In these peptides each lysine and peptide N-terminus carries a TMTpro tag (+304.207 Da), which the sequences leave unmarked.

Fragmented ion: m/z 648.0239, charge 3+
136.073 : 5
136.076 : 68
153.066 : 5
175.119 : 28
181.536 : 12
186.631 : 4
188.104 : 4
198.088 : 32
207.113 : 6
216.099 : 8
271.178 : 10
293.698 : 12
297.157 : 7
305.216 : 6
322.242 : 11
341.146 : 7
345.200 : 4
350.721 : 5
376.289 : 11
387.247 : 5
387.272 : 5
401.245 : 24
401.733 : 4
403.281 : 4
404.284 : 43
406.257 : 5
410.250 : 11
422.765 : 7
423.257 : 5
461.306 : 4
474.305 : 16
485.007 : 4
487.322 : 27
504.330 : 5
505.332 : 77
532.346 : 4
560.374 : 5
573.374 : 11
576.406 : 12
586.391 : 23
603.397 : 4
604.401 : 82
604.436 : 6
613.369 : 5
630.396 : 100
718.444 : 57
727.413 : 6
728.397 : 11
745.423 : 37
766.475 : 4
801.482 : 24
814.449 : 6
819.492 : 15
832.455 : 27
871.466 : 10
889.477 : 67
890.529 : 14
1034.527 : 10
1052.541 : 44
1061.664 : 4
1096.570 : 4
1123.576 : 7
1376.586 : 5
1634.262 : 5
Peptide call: VTVNTAYGSN(deam)GVSVLR 99%
Mods: deamidation on N10
Formula: C78[13C]7H141N21[15N]2O28
Monoisotopic mass: 1941.0492 Da
Backbone bonds with an ion: 14 of 15
Source protein: Neuroplastin (Nptn, P97300)
Protein positions: 87-102
Neutral mass: 1941.050 Da
What each peak is:
y1 +R 175.119
y3 +VL 387.272
y4 +S 474.305
y5 +V 573.374
y6 +G 630.396
y7 +N(deam) 745.423
y8 +S 832.455
y9 +G 889.477
y10 +Y 1052.541
y11 +A 1123.576
b1 +V 404.284
b2 +T 505.332
b3 +V 604.401
b4 +N 718.444
b5 +T 819.492
b6 +A 890.529
y2-17 271.178
y6-17 613.369
y7-18 727.413
y7-17 728.397
y8-18 814.449
y9-18 871.466
y10-18 1034.527
b2-18 487.322
b3-18 586.391
b5-18 801.482
a1 376.289
a3 576.406
int. NT-28 188.104
int. NT-18 198.088
int. NT 216.099
imm Y 136.076
cleaved tag 305.216

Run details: This one is from Mus musculus. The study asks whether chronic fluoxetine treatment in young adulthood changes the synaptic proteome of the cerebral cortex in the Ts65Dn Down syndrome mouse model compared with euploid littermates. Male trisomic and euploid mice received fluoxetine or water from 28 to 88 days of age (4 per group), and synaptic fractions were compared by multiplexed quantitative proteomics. Experimental condition: strain: Ts65Dn x B6C3F1 offspring; material: cerebral cortex synaptic fraction; extract: Triton-insoluble synaptic fraction. The protein sample was treated with trypsin for digestion. Data acquired on Orbitrap Fusion.